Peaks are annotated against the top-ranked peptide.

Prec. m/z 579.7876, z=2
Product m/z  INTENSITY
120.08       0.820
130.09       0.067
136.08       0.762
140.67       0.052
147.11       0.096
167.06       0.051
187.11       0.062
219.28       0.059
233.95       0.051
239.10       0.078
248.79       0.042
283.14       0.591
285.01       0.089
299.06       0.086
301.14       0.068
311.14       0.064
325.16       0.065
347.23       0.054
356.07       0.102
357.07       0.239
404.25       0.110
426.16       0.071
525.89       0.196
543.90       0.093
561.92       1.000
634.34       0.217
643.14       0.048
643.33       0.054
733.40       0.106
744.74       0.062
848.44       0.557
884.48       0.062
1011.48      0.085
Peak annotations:
147.11  y1
347.23  y3
404.25  y4
634.34  y6
733.40  y7
848.44  y8
1011.48  y9
311.14  b2
426.16  b3
130.09  y1-NH3
283.14  a2
120.08  imm F
136.08  imm Y
Interpretation: FYDVTEGSIK
Match probability: 0.99
Next best: none found
Formula: C53H79N11O18
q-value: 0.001
Source protein: ABC-type transport system, multidrug-family ATP-binding/permease protein (CD630_28180, Q183Q4)
Location: 382-391
Taxon: Clostridioides difficile
Neutral mass: 1157.561 Da

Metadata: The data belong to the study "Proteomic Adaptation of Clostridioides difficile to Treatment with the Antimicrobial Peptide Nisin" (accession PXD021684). organism=Clostridioides difficile 630. The study follows the proteome of Clostridioides difficile 630Δerm adapting to a sublethal dose of the antimicrobial peptide nisin. Cultures in three biological replicates were sampled before treatment and 90 and 180 min after nisin addition. Cytosolic and membrane-enriched fractions were analysed separately by gel-based LC-MS/MS. The sample: strain: 630Δerm; genotype: wild type; material: cells; medium: brain heart infusion; treatment: none (control, before nisin); time: 0 min; extract: membrane fraction; method: Q Exactive, top10 DDA. The digesting enzyme was trypsin. Fragmented using HCD.